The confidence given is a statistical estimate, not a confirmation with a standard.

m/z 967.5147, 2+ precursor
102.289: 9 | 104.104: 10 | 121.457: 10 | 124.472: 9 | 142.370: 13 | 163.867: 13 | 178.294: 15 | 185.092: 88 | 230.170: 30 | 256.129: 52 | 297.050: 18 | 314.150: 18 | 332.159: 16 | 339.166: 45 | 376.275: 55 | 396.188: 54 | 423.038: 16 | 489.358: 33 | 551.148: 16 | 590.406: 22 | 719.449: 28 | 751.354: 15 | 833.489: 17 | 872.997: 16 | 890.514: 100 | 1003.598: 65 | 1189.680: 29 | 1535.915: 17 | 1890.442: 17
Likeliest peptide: [Acetyl]-AAATGPSFWLGNETLK[TMT6plex]
Match confidence: 99%
Mods: acetylation on the N-terminus and a TMT 6/10/11-plex tag on K16
Theoretical neutral mass: 1933.0148 Da
Precursor error: +0.0 ppm
Cleavages seen: 10 of 15
Protein match: Xaa-Pro dipeptidase (PEPD, A0A8C0Q4K9)
Measured neutral mass: 1933.015 Da
Assignments: 376.275 = y1 +K[TMT6plex], 489.358 = y2 +L, 590.406 = y3 +T, 719.449 = y4 +E, 833.489 = y5 +N, 890.514 = y6 +G, 1003.598 = y7 +L, 1189.680 = y8 +W, 185.092 = b2 +[Acetyl]-AA, 256.129 = b3 +A, 339.166 = b4-H2O, 396.188 = b5-H2O, 314.150 = int. PSF-H2O, 332.159 = int. PSF, 230.170 = whole tag

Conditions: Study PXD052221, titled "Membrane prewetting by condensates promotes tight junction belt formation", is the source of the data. Organism of origin: Canis lupus familiaris. Time-resolved APEX2 proximity proteomics of ZO-1 in MDCK-II cells after a calcium switch, to follow how tight junction composition changes during belt assembly. Samples are compared with the calcium-depleted state (time zero) using TMT10plex labelling. Sample details: strain: MDCK-II. The protease used was trypsin. What were the spectra measured on? Orbitrap Fusion Lumos.